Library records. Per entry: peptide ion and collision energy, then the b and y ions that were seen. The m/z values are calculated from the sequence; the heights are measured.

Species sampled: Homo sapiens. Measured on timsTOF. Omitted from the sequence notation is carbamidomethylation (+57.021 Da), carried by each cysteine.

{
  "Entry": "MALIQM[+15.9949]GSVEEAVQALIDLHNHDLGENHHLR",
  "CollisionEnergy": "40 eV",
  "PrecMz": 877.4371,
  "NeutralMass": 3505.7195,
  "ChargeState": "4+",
  "moz": [805.4064, 1341.6406, 614.3025, 862.4278, 1066.5409, 1002.5115, 1116.0751, 429.2530, 966.9930, 316.1689, 671.3240, 910.4510, 739.8535, 1280.6362, 853.9089, 704.3470, 947.4689, 848.4005, 1276.5912, 796.3954, 975.5119, 1076.5115, 761.3685, 1140.5718, 1090.5388, 557.3116],
  "relInt": [1000, 920, 880, 832, 832, 784, 704, 696, 680, 632, 624, 624, 616, 616, 592, 576, 536, 520, 472, 464, 424, 416, 408, 408, 376, 240],
  "annotation": ["y6", "y11", "y10++", "y7", "y18++", "y17++", "y19++", "b4", "y16++", "b3", "y11++", "y15++", "y12++", "y22++", "y14++", "b6", "b9", "b8", "b12", "y13++", "y8", "b10", "b7", "b21++", "y9", "b5"]
}

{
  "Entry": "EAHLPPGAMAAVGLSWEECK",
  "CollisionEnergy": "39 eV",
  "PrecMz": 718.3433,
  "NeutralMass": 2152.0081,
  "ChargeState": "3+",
  "moz": [387.2007, 751.3079, 476.2157, 1008.4455, 838.3400, 1046.5088, 338.1459, 452.7209, 436.1860, 488.2395, 773.3940, 565.2286, 548.2827, 975.4717, 307.1435, 601.8030, 573.2922, 451.2299, 702.3569, 523.7581, 803.3737, 951.4241, 904.4346, 1178.5510, 1107.5139, 1249.5881],
  "relInt": [1000, 859, 844, 828, 773, 727, 711, 711, 680, 648, 648, 617, 578, 555, 492, 492, 469, 461, 383, 375, 344, 312, 211, 156, 94, 70],
  "annotation": ["b8++", "y5", "y7++", "y8", "y6", "b11", "b3", "b9++", "y3", "b10++", "b8", "y4", "b5", "b10", "y2", "b13++", "b12++", "b4", "b7", "b11++", "y15++", "y7", "b9", "y10", "y9", "y11"]
}

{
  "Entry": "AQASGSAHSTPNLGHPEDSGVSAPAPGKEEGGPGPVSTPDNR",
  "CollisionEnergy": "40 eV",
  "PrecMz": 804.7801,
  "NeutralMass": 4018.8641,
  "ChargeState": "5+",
  "moz": [797.3536, 1044.4725, 879.3955, 689.3213, 922.9116, 501.2416, 931.4556, 942.4639, 1000.9565, 788.3897, 847.4106, 951.4222, 710.3217, 882.9292, 1079.9911, 1039.5167, 885.4424, 404.1888, 1282.6022, 602.2892, 898.4013, 1096.5382, 498.2307, 1164.0360, 1153.5596, 443.2249, 1279.6025, 1222.5811],
  "relInt": [1000, 832, 715, 708, 701, 664, 657, 628, 613, 606, 599, 525, 518, 518, 489, 416, 409, 380, 358, 336, 328, 328, 285, 270, 241, 161, 161, 66],
  "annotation": ["b9", "b22++", "b18++", "y6", "b19++", "y4", "y19++", "y9", "b21++", "y7", "y17++", "b20++", "b8", "y18++", "b23++", "y10", "y8", "y3", "y13", "y5", "b10", "y11", "b11++", "b25++", "y12", "y8++", "b14", "b13"]
}